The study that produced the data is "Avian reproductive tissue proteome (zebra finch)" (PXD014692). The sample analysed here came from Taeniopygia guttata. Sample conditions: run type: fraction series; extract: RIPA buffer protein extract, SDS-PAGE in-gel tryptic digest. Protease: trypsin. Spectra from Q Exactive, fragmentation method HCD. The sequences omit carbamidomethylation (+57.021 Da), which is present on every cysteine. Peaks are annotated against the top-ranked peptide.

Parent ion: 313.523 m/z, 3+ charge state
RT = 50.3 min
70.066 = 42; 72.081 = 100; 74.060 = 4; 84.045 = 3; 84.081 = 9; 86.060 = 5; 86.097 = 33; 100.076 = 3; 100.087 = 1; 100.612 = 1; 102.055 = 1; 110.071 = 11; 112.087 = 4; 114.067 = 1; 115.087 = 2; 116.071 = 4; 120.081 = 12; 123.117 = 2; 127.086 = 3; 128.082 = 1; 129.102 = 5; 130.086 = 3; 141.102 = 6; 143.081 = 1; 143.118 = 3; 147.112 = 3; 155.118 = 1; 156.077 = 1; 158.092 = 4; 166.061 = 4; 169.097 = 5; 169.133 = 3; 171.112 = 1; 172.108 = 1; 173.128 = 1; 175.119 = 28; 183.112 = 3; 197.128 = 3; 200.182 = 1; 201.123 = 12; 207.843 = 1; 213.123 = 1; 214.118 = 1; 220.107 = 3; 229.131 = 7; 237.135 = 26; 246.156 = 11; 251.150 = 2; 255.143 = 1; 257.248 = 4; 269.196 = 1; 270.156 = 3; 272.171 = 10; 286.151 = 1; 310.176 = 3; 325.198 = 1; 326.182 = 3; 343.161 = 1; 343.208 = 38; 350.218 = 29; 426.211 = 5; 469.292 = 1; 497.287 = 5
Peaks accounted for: 70.066 is imm. P, 72.081 is imm. V, 86.097 is imm. L/I, 110.071 is imm. H, 112.087 is imm. R-NH3, 120.081 is imm. F, 141.102 is PA-CO internal, 158.092 is y1-NH3+, 169.097 is PA internal, 169.133 is VP-CO internal, 172.108 is y3++, 175.119 is y1+, 197.128 is VP internal, 229.131 is y2-NH3+, 237.135 is b2+, 246.156 is y2+, 251.150 is HI internal, 325.198 is y3-H2O+, 326.182 is y3-NH3+, 343.208 is y3+, 350.218 is b3+, 469.292 is a4+, 497.287 is b4+
Peptide matches:
* VHIFVPAR (prob. 98%)
Elemental formula: C45H71N13O9 | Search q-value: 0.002 | Order not fixed by the main ion series: V1-H2